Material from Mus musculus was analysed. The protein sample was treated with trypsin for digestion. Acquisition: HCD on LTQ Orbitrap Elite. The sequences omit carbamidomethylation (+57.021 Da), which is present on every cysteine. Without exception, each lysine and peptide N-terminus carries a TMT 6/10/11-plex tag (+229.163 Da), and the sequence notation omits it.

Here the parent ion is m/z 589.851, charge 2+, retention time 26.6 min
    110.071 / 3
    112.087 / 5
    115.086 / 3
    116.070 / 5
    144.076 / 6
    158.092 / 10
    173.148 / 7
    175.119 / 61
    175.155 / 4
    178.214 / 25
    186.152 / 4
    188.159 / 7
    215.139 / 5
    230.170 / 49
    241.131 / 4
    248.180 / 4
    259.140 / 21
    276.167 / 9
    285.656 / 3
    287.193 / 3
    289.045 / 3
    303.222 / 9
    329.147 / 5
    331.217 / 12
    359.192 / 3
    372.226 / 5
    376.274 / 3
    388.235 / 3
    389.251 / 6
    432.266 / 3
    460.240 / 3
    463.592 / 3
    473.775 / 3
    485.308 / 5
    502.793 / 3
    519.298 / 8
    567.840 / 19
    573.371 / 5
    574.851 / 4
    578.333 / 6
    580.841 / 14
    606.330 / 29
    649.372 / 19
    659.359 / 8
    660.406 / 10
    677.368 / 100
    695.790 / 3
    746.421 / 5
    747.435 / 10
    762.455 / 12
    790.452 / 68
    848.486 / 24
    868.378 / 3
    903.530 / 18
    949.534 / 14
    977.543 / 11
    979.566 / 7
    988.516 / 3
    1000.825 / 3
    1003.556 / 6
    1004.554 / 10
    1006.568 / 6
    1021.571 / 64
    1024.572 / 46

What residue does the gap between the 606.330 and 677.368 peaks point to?
A residue mass of 71.037, that of alanine (A), matches the observed gap of 71.038.

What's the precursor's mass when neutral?
Result 1177.687 Da; calc: (m/z − 1.00728) × 2.

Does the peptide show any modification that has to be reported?
No reportable modification.

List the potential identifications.
TTSSALLTR 99%

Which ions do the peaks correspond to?
175.119 (y1+); 276.167 (y2+); 389.251 (y3+); 573.371 (y5+); 287.193 (y5++); 660.406 (y6+); 747.435 (y7+); 848.486 (y8+); 331.217 (b1+); 432.266 (b2+); 519.298 (b3+); 606.330 (b4+); 677.368 (b5+); 790.452 (b6+); 903.530 (b7+); 158.092 (y1-NH3+); 259.140 (y2-NH3+); 372.226 (y3-NH3+); 485.308 (y4-NH3+); 659.359 (b5-H2O+); 303.222 (a1+); 578.333 (a4+); 649.372 (a5+); 762.455 (a6+); 580.841 (prec-H2O++); 215.139 (LT internal); 359.192 (SSAL internal); 112.087 (imm R-NH3); 230.170 (cleaved tag)

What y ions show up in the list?
y1, y2, y3, y5, y6, y7 and y8.

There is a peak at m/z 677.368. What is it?
m/z 677.368 is labelled b5+, which refers to the first 5 residues (TTSSA), charge 1+.